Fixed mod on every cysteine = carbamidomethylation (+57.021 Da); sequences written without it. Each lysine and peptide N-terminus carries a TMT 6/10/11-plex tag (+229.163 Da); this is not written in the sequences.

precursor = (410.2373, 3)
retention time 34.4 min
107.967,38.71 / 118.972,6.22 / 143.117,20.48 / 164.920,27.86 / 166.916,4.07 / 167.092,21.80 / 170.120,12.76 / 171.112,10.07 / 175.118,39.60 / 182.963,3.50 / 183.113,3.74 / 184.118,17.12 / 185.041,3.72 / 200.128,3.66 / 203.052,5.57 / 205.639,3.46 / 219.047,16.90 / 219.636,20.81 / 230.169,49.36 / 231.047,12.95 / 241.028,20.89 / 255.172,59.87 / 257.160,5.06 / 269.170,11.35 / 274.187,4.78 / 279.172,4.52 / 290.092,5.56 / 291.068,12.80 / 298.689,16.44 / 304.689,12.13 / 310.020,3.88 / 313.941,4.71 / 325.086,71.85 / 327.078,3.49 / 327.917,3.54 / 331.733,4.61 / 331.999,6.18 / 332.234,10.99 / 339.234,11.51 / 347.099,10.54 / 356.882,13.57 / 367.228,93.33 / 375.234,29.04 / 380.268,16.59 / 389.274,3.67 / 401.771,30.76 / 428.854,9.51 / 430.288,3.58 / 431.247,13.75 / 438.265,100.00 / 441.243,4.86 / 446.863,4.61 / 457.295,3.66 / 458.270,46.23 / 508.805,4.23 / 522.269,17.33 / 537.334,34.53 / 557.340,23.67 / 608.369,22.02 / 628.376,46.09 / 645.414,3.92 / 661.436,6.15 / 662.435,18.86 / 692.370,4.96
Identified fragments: 175.12 is y(1); 274.19 is y(2); 375.23 is y(3); 522.27 is y(4); 692.37 is y(6); 367.23 is b(1); 184.12 is b(1)²⁺; 438.27 is b(2); 219.64 is b(2)²⁺; 537.33 is b(3); 269.17 is b(3)²⁺; 608.37 is b(4); 304.69 is b(4)²⁺; 257.16 is y(2)-NH3; 458.27 is y(4)-CH4SO; 557.34 is y(5)-CH4SO; 628.38 is y(6)-CH4SO; 339.23 is a(1); 230.17 is tag ion
Proposed sequence: HAVAVM[Oxidation]TVR, probability 99%
Mods: oxidation on M6
Explained intensity: 51%
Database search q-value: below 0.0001
From protein: Serine/threonine-protein kinase RIO1 (Riok1, Q922Q2)
Residues: 370-378

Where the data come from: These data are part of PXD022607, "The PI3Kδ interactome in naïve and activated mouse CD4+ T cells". The sample comes from Mus musculus. Sample conditions: material: CD4+ T cell blasts; extract: streptavidin affinity purification; mixed: p110δ-AviTag vs control pull-down, unstimulated vs TCR-stimulated. Digestion was done with trypsin. Mass spectrometer Q Exactive Plus, fragmentation HCD.